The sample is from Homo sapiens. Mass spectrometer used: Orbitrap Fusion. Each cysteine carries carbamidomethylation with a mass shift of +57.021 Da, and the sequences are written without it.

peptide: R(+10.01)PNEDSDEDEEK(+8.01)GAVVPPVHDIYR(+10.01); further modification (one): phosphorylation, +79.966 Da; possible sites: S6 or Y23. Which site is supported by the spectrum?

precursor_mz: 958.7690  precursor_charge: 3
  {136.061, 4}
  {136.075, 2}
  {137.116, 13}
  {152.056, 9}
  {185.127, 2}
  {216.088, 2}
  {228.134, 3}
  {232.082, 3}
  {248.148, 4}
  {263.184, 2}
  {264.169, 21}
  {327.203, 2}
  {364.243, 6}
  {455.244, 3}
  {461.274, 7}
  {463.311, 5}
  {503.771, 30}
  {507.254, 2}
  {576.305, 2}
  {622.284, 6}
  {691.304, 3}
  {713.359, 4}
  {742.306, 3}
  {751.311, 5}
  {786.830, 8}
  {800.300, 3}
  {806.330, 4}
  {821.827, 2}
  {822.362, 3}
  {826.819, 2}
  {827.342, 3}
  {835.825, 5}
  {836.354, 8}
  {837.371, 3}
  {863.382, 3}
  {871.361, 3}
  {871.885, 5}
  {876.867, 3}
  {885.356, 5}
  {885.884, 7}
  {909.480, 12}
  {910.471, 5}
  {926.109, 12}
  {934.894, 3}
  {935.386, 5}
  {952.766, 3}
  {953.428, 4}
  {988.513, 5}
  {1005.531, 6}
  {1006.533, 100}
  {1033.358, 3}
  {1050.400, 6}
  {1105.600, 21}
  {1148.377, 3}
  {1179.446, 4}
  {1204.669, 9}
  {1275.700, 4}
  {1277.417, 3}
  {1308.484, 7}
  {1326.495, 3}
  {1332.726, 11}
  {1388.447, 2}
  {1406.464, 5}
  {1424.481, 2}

The location is S6: R(+10.01)PNEDS(+79.97)DEDEEK(+8.01)GAVVPPVHDIYR(+10.01). The signal assigned to y8++ at 503.771, y8 at 1006.533 and y9 at 1105.600 is compatible with S6 and not with Y23.

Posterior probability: 0.99
Fragment assignments:
136.08 Imm-Y
185.13 y1
228.13 int GAV
264.17 b2
327.20 int GAVV
364.24 int K(+8.01)GAV
455.24 y7++
461.27 y3
503.77 y8++
507.25 b4
576.31 y4
622.28 b5
691.30 b6-H3PO4
713.36 y5
751.31 b13-H3PO4++
786.83 b14-H3PO4++
800.30 b13++
806.33 b7-H3PO4
826.82 b14-H2O++
835.83 b14++
836.35 b15-H3PO4++
885.36 b15++
909.48 y7
910.47 y7 isotope
926.11 precursor-H3PO4+++
934.89 b16++
935.39 b16++ isotope
952.77 precursor-H2O+++
988.51 y8-H2O
1006.53 y8
1033.36 b8
1050.40 b9-H3PO4
1105.60 y9
1148.38 b9
1179.45 b10-H3PO4
1204.67 y10
1275.70 y11
1277.42 b10
1308.48 b11-H3PO4
1332.73 y12
1388.45 b11-H2O
1406.46 b11